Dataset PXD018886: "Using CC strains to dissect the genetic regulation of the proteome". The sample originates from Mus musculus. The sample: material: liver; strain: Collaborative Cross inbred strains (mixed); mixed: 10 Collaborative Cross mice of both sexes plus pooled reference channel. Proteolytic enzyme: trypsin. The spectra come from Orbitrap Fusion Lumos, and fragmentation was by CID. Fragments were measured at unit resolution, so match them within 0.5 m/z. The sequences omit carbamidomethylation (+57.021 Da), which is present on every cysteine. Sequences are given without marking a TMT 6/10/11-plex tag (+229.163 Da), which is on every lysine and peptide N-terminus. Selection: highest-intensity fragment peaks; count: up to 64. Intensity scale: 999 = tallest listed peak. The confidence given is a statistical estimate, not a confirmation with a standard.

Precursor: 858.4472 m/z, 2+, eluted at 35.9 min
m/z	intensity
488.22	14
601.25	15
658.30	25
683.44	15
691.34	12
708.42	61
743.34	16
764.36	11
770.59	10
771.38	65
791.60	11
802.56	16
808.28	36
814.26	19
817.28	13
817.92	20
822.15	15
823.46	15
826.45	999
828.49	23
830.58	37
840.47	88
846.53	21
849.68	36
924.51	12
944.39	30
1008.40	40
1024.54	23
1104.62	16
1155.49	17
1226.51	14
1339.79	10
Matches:
1) M[Oxidation]LSANMDQGFK: 0.75
2) MLSANM[Oxidation]DQGFK: 0.05
Measured neutral mass: 1714.880 Da
Interpreted peaks (best match): 708.42 y4; 1008.40 b7; 849.68 prec-H2O++